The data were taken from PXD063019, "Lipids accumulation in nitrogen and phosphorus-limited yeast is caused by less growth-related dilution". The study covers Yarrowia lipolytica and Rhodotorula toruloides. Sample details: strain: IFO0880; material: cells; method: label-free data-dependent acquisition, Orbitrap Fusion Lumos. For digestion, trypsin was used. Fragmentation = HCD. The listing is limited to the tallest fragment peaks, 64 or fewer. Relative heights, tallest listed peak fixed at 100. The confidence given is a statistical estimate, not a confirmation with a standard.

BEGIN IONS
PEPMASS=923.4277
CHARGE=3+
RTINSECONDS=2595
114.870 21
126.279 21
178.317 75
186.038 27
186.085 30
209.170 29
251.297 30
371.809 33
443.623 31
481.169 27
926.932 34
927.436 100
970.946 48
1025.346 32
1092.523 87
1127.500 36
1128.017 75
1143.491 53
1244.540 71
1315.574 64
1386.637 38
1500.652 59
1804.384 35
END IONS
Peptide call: ANGSNAATAASPALANAATDDSDAEHLNK [0.90]
Modifications: none
Theoretical neutral mass: 2767.2645 Da
Mass error: -1.2 ppm
Intensity explained: 30%
Backbone bonds with an ion: 6 of 28
From protein: Poly(A) polymerase (FGENESH: predicted gene_9.278, A0A0K3CPF2)
Residues the ladder does not order: A1-N2, G3-S11, P12-A15, N16-A17, D20-K29
Fragment annotation:
m/z 1143.49: y10+
m/z 1244.54: y11+
m/z 1315.57: y12+
m/z 1500.65: y14+
m/z 926.93: y18++
m/z 186.09: b2+